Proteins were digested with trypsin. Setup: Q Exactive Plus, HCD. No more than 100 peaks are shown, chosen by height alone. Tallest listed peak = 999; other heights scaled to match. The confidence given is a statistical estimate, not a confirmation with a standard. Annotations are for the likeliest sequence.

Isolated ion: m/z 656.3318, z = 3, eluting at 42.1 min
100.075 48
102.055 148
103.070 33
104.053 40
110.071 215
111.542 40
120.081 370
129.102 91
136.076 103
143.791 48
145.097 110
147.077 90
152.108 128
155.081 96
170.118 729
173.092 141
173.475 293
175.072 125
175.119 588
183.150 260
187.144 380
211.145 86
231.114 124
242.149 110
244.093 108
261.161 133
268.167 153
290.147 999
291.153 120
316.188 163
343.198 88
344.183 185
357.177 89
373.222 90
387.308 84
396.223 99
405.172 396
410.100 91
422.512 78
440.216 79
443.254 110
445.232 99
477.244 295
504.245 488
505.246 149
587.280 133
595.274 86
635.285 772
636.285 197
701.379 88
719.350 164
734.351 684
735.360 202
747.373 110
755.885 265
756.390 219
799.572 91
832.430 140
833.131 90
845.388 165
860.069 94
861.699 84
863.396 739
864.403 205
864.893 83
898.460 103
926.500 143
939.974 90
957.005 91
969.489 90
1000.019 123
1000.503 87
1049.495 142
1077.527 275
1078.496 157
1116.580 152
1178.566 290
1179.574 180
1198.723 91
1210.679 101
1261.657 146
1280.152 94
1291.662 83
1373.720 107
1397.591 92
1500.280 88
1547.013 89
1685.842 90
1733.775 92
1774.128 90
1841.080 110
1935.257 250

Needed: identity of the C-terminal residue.
R = arginine.

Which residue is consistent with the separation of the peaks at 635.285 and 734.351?
Observed 99.066, residue mass 99.068, matched to valine (V).

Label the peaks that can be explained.
175.119 y1 +R; 290.147 y2 +D; 405.172 y3 +D; 504.245 y4 +V; 635.285 y5 +M; 734.351 y6 +V; 863.396 y7 +E; 1077.527 y8 +K(+86.04); 1178.566 y9 +T; 1291.662 y10 +L; 173.092 b2 +AT; 343.198 b4 +IG; 845.388 y7-H2O; 939.974 y16-NH3++; 155.081 b2-H2O; 268.167 b3-H2O; 396.223 b5-H2O; 145.097 a2; 242.149 IGA internal; 244.093 GAD internal; 261.161 FL internal; 316.188 TK(+86.04) internal; 344.183 K(+86.04)E internal; 357.177 IGAD internal; 443.254 K(+86.04)EV internal; 445.232 TK(+86.04)E internal; 102.055 imm. E; 104.053 imm. M; 120.081 imm. F; 291.153 y2 M+1; 505.246 y4 M+1; 636.285 y5 M+1; 735.360 y6 M+1; 864.403 y7 M+1; 1179.574 y9 M+1

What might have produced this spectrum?
  ATIGADFLTK(+86.04)EVMVDDR: fairly confident, 90%

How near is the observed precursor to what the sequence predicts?
The m/z calculates to 656.3312, so the error is +0.9 ppm.

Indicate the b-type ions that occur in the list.
b2 and b4.

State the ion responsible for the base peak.
The peak at m/z 290.147 is y2: the last 2 residues (DR), charge 1+.